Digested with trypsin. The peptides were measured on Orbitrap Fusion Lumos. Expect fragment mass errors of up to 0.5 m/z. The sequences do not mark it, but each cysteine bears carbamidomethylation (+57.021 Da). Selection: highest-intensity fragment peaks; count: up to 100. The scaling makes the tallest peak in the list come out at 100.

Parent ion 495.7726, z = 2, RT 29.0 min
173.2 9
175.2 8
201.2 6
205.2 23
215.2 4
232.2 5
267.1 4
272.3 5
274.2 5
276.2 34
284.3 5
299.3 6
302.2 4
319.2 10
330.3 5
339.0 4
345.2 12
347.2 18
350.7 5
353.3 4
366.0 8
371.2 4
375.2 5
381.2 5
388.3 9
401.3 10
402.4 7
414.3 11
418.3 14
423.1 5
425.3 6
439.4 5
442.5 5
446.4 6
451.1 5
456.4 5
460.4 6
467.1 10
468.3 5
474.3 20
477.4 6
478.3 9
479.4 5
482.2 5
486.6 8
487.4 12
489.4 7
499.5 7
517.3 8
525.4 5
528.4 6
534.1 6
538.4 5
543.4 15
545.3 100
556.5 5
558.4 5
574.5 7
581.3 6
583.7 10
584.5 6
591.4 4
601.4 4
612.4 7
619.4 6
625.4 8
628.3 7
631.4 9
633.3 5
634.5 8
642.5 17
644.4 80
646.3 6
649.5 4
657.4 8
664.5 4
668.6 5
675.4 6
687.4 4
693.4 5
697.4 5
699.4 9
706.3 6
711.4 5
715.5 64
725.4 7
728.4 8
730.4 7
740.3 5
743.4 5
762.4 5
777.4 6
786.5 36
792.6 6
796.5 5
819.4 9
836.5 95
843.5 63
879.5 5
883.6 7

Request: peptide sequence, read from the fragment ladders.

Converting the precursor at m/z 495.7726 (2+) to neutral mass gives 989.531 Da.

In the y series, reading runs from the C-terminus and begins at water plus a proton (19.018):
y1 175.2: +156.2 = R
y2 232.2: +57.0 = G
y3 345.2: +113.0 = L/I
y4 474.3: +129.1 = E
y5 545.3: +71.0 = A
y6 644.4: +99.1 = V
y7 715.5: +71.1 = A
y8 786.5: +71.0 = A
y9 843.5: +57.0 = G
From: last y ion; to: whole peptide (MH+); difference: 147.0 = F

In the b series, reading runs from the N-terminus and begins at a proton (1.007):
b2 205.2: +204.2 = possibly F + G, or G + M(+15.99)
b3 276.2: +71.0 = A
b4 347.2: +71.0 = A
b6 517.3: +170.1 = possibly A + V, or G + L/I
b7 646.3: +129.0 = E
Step from the last b ion to MH+ less water: 326.2 = possibly Y + Y

matched_peptide = FGAAVAEIGR; calculated_mass = 989.529 Da. Telling L from I takes more than these masses.

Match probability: 99%
Annotated peaks:
m/z 175.2: y1
m/z 205.2: b2
m/z 232.2: y2
m/z 276.2: b3
m/z 319.2: a4
m/z 345.2: y3
m/z 347.2: b4
m/z 418.3: a5
m/z 474.3: y4
m/z 486.6: p-H2O++
m/z 517.3: b6
m/z 545.3: y5
m/z 628.3: b7-H2O
m/z 644.4: y6
m/z 646.3: b7
m/z 697.4: y7-H2O
m/z 715.5: y7
m/z 786.5: y8
m/z 843.5: y9